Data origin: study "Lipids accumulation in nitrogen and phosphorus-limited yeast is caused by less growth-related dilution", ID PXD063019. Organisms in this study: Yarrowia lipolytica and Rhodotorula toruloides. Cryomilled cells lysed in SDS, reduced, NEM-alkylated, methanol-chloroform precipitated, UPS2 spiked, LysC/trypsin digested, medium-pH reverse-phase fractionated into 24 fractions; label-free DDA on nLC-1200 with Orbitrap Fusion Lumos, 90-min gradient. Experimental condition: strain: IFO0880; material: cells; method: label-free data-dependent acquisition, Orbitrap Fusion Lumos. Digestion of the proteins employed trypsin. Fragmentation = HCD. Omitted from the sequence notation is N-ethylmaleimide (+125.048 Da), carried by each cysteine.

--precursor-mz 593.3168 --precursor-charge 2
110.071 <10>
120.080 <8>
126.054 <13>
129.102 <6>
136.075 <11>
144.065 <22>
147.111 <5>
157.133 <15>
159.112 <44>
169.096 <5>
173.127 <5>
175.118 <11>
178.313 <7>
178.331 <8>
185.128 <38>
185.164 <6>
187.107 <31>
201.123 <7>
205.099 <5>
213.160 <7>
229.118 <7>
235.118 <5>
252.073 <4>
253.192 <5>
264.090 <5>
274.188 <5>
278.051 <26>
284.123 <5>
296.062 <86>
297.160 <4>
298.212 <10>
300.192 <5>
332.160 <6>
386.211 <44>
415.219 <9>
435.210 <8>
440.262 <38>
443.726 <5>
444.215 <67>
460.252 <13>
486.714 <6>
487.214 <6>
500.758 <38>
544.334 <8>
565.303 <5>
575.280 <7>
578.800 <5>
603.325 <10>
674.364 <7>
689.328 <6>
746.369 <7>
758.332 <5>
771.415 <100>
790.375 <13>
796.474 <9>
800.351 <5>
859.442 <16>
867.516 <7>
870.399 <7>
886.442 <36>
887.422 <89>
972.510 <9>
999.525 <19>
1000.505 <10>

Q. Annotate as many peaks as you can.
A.
y1: 175.12
y4: 440.26
y5: 603.33
y6: 674.36
y7: 771.42
y7++: 386.21
y8: 886.44
y8++: 443.73
y9: 999.53
b2: 187.11
b3: 300.19
b4: 415.22
b7: 746.37
y8-NH3++: 435.21
b2-H2O: 169.10
b6-H2O: 565.30
a2: 159.11
internal-DPA: 284.12
internal-PAY: 332.16
imm Y: 136.08

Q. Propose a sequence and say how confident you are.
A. SVIDPAYPPAR 99%

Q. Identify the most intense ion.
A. The ion at m/z 771.415 is y7, corresponding to the last 7 residues (PAYPPAR), charge 1+.

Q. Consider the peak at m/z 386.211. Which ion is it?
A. m/z 386.211 is identified as y7++, representing the last 7 residues (PAYPPAR), charge 2+.

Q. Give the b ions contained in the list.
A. b2, b3, b4 and b7.